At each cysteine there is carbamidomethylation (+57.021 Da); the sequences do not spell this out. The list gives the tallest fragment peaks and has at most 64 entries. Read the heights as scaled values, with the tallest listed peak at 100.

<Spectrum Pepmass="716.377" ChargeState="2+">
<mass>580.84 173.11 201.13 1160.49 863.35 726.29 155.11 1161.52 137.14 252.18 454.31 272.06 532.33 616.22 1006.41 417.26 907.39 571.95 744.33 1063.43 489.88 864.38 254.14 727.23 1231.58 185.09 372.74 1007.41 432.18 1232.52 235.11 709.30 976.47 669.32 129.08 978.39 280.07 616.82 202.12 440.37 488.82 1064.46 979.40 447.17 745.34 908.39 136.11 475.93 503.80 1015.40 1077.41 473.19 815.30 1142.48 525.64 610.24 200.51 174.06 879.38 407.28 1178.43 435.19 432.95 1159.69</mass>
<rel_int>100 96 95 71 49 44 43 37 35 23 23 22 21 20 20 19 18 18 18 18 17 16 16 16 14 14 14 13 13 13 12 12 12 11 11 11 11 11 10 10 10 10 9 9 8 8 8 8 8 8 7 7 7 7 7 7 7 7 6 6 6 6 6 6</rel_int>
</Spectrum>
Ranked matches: {"SLAPSIHGHDYVK[Label:13C(6)15N(2)]": "99%"}
Chemical formula: C58[13C]6H98N16[15N]2O19
Calculated mass: 1430.7398 Da
Matched intensity: 69%
Cleavages seen: 10 of 12
Source protein: DNA replication licensing factor MCM3 (MCM3, P25205)
Protein's organism: Homo sapiens
Order not shown by the fragments: S1-L2, H9-D10
Labelled peaks:
136.11 → Y immonium
137.14 → y1-H2O+
155.11 → y1+
173.11 → a2+
201.13 → b2+
254.14 → y2+ or b3-H2O+
272.06 → b3+
417.26 → y3+
432.18 → y7++
488.82 → y8++
532.33 → y4+ or y9++
580.84 → y10++
616.22 → y11++
669.32 → y5+
709.30 → y6-NH3+
726.29 → y6+
727.23 → y6+ isotope
863.35 → y7+
864.38 → y7+ isotope
976.47 → y8+
1015.40 → b10+
1063.43 → y9+
1064.46 → y9+ isotope
1142.48 → y10-H2O+
1160.49 → y10+
1161.52 → y10+ isotope
1178.43 → b11+
1231.58 → y11+
1232.52 → y11+ isotope

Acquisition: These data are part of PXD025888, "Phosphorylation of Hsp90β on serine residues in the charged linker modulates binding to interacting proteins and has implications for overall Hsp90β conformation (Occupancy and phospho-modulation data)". In terms of species, the sample is from Homo sapiens. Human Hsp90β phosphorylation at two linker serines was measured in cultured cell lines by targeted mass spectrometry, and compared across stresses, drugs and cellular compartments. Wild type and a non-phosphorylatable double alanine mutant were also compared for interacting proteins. Instrument of acquisition: Orbitrap Fusion. Fragments were measured at unit resolution, so match them within 0.5 m/z.